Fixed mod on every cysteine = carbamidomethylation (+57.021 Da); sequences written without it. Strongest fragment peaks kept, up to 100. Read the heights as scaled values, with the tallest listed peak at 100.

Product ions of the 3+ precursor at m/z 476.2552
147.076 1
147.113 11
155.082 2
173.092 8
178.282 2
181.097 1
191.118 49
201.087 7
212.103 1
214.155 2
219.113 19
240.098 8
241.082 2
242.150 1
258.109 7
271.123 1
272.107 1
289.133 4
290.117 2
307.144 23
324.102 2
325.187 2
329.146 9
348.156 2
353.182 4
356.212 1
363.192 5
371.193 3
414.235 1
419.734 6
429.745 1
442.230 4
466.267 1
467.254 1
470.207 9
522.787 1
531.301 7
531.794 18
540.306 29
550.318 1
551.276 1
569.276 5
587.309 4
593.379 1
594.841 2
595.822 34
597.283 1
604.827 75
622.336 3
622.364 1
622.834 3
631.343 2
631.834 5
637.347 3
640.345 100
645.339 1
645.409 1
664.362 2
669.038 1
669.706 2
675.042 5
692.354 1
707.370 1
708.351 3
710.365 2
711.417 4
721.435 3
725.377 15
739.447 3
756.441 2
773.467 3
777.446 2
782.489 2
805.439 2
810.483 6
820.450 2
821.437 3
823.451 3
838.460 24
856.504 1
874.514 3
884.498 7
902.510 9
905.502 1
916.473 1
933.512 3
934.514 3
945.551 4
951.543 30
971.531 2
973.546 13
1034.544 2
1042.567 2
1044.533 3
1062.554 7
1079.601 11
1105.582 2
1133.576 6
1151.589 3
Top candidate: FAEQLIRVYCK (99%)
Modifications: only the fixed ones | Monoisotopic mass: 1425.7439 Da | Intensity explained: 77% | Bond coverage: 10 of 10 | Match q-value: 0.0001 | Order taken from the database: none
Matched peaks: 147.113 -> y1, 173.092 -> int. AE-CO, 191.118 -> a2, 201.087 -> int. AE, 214.155 -> int. QL-CO, 219.113 -> b2, 240.098 -> int. EQ-H2O, 242.150 -> int. QL, 258.109 -> int. EQ, 289.133 -> y2-H2O, 290.117 -> y2-NH3, 307.144 -> y2, 324.102 -> int. YC, 329.146 -> int. AEQ, 348.156 -> b3, 353.182 -> int. EQL-H2O, 363.192 -> y5++, 371.193 -> int. EQL, 419.734 -> y6++, 429.745 -> b7++, 442.230 -> int. AEQL, 470.207 -> y3, 531.794 -> y8-NH3++, 540.306 -> y8++, 569.276 -> y4, 595.822 -> y9-H2O++, 604.827 -> y9++, 631.343 -> y10-H2O++, 631.834 -> y10-NH3++, 640.345 -> y10++, 708.351 -> y5-NH3, 725.377 -> y5, 821.437 -> y6-NH3, 838.460 -> y6, 934.514 -> y7-NH3, 951.543 -> y7, 1079.601 -> y8

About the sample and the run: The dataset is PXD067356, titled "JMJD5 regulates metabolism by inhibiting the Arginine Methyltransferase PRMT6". Species in the dataset: Homo sapiens and Mus musculus. Sample conditions: genotype: JMJD5 wild type. Protease for the digest: trypsin. Instrument used: Orbitrap Fusion Lumos. Fragmentation used: HCD.